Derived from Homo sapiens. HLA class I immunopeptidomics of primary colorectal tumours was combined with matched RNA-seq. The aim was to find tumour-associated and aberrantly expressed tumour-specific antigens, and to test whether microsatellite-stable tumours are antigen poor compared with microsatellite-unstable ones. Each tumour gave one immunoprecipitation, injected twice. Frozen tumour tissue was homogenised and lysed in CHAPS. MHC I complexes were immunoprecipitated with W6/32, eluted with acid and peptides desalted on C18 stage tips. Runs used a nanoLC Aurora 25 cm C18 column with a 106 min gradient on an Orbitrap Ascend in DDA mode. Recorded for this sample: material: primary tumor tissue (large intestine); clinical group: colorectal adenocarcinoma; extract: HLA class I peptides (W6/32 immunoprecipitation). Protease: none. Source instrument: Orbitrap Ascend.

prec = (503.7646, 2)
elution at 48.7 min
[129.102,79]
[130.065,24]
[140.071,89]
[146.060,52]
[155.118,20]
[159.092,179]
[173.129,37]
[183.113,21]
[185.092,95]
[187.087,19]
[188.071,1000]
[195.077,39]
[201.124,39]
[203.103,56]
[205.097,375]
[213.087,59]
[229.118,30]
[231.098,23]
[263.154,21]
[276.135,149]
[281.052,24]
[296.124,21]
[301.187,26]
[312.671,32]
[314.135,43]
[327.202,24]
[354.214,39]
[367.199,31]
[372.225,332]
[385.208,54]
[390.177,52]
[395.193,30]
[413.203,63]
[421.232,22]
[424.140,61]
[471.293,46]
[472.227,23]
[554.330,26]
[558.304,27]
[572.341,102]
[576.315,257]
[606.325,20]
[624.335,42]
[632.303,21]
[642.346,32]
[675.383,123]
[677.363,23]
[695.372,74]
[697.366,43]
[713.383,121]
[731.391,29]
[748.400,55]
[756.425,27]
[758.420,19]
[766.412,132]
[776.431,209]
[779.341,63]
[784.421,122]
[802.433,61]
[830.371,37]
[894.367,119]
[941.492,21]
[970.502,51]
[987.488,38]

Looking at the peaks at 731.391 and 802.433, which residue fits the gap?
The gap equals 71.042 and corresponds to alanine (A), which has a residue mass of 71.037.

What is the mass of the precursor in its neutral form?
Result 1005.515 Da; calc: (m/z − 1.00728) × 2.

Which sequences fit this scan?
{"ETTVKTAAW": "secure, 99%"}

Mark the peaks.
205.10 = y1, 372.23 = int KTAA, 576.32 = y5, 776.43 = y7, 159.09 = immonium W, 276.14 = y2, 675.38 = y6, 784.42 = b8-H2O, 713.38 = b7-H2O, 413.20 = b4-H2O, 802.43 = b8, 213.09 = b2-H2O, 203.10 = a2, 314.14 = b3-H2O, 642.35 = b6-H2O, 731.39 = b7, 558.30 = y5-H2O, 301.19 = int KTA, 231.10 = b2, 758.42 = y7-H2O, 187.09 = y1-H2O
Apparently also in the isolation window: LDM(+15.99)EIHAY, charge 2, m/z 504.23; its peaks: 229.12 = b2, 390.18 = y3, 632.30 = y5, 779.34 = y6, 894.37 = y7